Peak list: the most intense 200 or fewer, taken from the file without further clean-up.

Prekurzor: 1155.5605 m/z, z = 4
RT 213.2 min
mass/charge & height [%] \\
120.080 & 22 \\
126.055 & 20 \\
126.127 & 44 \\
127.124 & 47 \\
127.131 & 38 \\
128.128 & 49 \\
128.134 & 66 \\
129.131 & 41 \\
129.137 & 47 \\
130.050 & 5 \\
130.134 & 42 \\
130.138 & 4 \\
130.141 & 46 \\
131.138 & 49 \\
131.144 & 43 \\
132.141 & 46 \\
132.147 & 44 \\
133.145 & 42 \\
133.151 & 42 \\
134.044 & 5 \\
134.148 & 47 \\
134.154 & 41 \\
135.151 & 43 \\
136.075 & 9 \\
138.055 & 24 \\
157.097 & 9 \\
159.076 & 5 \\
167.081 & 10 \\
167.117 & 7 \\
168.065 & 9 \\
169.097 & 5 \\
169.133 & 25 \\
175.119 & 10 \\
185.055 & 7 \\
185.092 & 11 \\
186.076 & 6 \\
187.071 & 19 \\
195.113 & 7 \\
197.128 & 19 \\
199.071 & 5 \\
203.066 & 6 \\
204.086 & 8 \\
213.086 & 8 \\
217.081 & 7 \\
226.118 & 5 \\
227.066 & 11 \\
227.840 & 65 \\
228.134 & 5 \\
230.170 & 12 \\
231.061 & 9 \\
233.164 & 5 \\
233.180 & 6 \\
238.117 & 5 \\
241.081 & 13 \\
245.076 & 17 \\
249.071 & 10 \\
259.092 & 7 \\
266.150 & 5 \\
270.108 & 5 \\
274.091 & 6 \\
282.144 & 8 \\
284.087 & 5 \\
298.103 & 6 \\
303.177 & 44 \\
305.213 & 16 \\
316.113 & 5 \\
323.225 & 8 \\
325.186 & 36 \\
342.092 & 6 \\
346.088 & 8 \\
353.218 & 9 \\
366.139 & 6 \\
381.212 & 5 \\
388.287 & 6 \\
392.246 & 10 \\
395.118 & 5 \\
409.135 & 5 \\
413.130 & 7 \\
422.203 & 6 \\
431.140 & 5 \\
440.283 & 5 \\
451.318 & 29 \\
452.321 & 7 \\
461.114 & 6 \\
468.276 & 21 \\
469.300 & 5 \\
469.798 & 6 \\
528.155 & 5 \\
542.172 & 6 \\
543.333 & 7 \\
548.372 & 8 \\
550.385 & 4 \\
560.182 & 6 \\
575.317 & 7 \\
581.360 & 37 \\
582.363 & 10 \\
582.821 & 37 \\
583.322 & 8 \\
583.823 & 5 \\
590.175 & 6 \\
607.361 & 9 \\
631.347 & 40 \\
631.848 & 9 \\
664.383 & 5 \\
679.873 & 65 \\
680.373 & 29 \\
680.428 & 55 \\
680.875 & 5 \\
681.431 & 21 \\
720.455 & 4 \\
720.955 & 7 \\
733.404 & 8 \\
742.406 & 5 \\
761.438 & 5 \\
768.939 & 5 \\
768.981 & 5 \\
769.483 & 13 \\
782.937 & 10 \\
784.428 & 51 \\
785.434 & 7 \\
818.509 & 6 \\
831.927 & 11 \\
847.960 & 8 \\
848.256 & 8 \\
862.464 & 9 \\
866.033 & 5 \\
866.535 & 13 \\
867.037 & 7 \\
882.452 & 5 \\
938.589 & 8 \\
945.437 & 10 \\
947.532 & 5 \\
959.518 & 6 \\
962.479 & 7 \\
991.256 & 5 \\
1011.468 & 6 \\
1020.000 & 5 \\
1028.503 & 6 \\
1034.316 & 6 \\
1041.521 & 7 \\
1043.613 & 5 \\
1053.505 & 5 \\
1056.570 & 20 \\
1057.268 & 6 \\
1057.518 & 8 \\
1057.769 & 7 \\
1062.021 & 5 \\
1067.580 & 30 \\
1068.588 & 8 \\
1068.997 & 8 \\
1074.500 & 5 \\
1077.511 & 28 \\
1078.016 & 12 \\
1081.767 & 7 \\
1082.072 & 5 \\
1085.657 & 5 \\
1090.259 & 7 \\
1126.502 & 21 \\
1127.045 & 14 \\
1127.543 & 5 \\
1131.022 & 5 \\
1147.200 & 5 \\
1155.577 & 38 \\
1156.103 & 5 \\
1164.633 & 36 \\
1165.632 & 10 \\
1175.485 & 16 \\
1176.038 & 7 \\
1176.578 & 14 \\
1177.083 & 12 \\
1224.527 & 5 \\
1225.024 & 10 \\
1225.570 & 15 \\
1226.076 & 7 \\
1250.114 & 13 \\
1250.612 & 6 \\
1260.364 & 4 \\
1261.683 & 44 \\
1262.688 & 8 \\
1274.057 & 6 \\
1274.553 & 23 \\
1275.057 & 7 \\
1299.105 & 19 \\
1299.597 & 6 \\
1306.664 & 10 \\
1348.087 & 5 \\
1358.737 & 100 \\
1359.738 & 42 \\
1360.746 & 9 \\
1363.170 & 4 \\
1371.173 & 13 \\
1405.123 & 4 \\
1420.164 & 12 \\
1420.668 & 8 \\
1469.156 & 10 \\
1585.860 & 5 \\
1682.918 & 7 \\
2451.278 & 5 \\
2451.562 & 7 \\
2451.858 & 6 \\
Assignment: (tmtpro)-SNK(tmtpro)FQNS(ph)S(ph)VEDDDDVVFIEPVQPPPPSVPVVADQR, secure
Modified residues: a TMTpro tag on the N-terminus, a TMTpro tag on K3, phosphorylation on S7 and phosphorylation on S8
Elemental formula: C185[13C]14H312N46[15N]4O71P2
Mass error: -0.8 ppm
Intensity explained: 66%
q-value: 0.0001
Protein match: Zinc finger MYM-type protein 2 (ZMYM2, Q9UBW7)
Location: 46-80
Organism: Homo sapiens
Order not fixed by the main ion series: N2-K3, S7-E10, I18-E19, V21-Q22, P26-V28, P29-D33
Annotated peaks: y1 at 175.12, y2 at 303.18, y7 at 784.43, y10 at 1067.58, y11 at 1164.63, y11++ at 582.82, y12 at 1261.68, y12++ at 631.35, y13 at 1358.74, y13++ at 679.87, y15 at 1585.86, y16 at 1682.92, b1 at 392.25, b3 at 938.59, b3++ at 469.80, b4 at 1085.66, b4++ at 543.33, b5++ at 607.36, b6++ at 664.38, b10++ at 945.44, b14++ at 1175.49, b15++ at 1225.02, b16++ at 1274.55, b17++ at 1348.09, b19++ at 1469.16, b9-H3PO4++ at 831.93, b12-H3PO4++ at 1011.47, b13-H3PO4++ at 1069.00, b14-H3PO4++ at 1126.50, b15-H3PO4++ at 1176.04, b16-H3PO4++ at 1225.57, b17-H3PO4++ at 1299.11, b19-H3PO4++ at 1420.16, int PS-CO at 157.10, int AD-CO at 159.08, int PS-H2O at 167.08, int PP-CO at 167.12, int PV-CO at 169.13, int PS at 185.09, int AD at 187.07, int PP at 195.11, int PV at 197.13, int DD-CO at 203.07, int ED-CO at 217.08, int QP at 226.12, int ED-H2O at 227.07, int VQ at 228.13, int DD at 231.06, int ED at 245.08, int PPS at 282.14, int PVQ at 325.19, int DDD at 346.09, int PPSV at 381.21, int DDDD at 461.11, int PPPPSV at 575.32, imm. F at 120.08, tag ion at 305.21, reporter at 126.13, reporter at 127.12, reporter at 127.13, reporter at 128.13, reporter at 128.13, reporter at 129.13, reporter at 129.14, reporter at 130.13, reporter at 130.14, reporter at 130.14, reporter at 131.14, reporter at 131.14, reporter at 132.14, reporter at 132.15, reporter at 133.15, reporter at 133.15, reporter at 134.15, reporter at 134.15, reporter at 135.15, y11++ isotope at 583.32, y11++ 2nd isotope at 583.82, y12++ isotope at 631.85, y13++ isotope at 680.37, y13++ 2nd isotope at 680.88, y7 isotope at 785.43, y10 isotope at 1068.59, y11 isotope at 1165.63, b16-H3PO4++ isotope at 1226.08, y12 isotope at 1262.69, b16++ isotope at 1275.06, b17-H3PO4++ isotope at 1299.60, y13 isotope at 1359.74, y13 2nd isotope at 1360.75, b19-H3PO4++ isotope at 1420.67

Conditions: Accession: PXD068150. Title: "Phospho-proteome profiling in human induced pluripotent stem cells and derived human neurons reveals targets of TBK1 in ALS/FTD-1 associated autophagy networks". The biological source of the sample is Homo sapiens. Sample details: method: TMTpro 18-plex, Orbitrap HCD MS2. Proteolysis: trypsin. Fragmented using HCD.